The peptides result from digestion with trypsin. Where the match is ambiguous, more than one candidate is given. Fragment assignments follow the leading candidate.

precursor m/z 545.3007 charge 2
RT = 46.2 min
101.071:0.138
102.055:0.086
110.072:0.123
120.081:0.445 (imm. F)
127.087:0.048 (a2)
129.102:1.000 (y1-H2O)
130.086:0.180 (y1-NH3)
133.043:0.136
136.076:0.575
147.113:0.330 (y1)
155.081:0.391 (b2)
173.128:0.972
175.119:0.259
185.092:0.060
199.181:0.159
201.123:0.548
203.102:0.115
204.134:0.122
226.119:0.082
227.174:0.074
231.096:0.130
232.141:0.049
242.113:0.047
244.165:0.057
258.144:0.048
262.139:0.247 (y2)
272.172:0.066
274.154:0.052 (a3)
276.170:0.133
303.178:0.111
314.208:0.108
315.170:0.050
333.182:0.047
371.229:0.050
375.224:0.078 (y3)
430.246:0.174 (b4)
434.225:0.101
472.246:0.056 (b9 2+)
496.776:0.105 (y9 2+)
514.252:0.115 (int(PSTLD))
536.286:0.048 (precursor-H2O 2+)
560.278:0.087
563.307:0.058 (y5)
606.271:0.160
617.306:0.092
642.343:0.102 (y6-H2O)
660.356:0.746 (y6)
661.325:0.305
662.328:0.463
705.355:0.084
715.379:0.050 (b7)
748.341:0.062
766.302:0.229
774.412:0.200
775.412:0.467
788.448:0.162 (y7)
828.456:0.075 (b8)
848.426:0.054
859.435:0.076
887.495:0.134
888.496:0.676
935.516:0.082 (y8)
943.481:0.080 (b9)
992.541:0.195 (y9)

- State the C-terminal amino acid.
  K = lysine.

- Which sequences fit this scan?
  PGFKPSTLDK
Probability correct: 99%

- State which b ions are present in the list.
  b2, b4, b7, b8 and b9.

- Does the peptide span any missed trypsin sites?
  No, none.

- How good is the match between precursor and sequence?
  From the calculated m/z, 545.3006, an error of +0.2 ppm follows.